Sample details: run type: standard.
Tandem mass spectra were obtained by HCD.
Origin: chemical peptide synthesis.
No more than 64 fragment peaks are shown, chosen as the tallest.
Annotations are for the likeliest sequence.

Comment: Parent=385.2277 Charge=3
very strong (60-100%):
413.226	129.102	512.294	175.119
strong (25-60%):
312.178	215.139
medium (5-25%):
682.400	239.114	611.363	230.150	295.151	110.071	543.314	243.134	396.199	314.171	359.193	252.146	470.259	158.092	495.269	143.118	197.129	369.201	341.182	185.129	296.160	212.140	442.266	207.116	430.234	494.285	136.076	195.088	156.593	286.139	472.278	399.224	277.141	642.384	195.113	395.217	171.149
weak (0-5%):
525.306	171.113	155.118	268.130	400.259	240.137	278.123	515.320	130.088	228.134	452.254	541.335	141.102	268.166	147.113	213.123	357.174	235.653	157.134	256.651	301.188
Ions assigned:
110.071  H immonium
143.118  int AV-CO
156.593  y2^2+
157.134  int LA-CO
158.092  y1-NH3
171.113  int AV
175.119  y1
185.129  int LA
207.116  y3^2+
212.140  b2-H2O
213.123  b2-NH3
215.139  int EL-CO
230.150  b2
239.114  int TH
243.134  int EL
256.651  y4^2+
295.151  y2-NH3
296.160  int ELA-H2O
312.178  y2
314.171  int ELA
341.182  b3-H2O
359.193  b3
395.217  y3-H2O
396.199  y3-NH3
413.226  y3
442.266  int KELA
472.278  b4
494.285  y4-H2O
495.269  y4-NH3
512.294  y4
515.320  a5
525.306  b5-H2O
543.314  b5
611.363  y5
642.384  b6
682.400  y6
Peptide call: TKELAVVTHR (0.98)
Elemental formula: C50H88N16O15
Calculated mass: 1152.6615 Da
Error: -0.2 ppm
Explained intensity: 73%
Order not fixed by the main ion series: T1-K2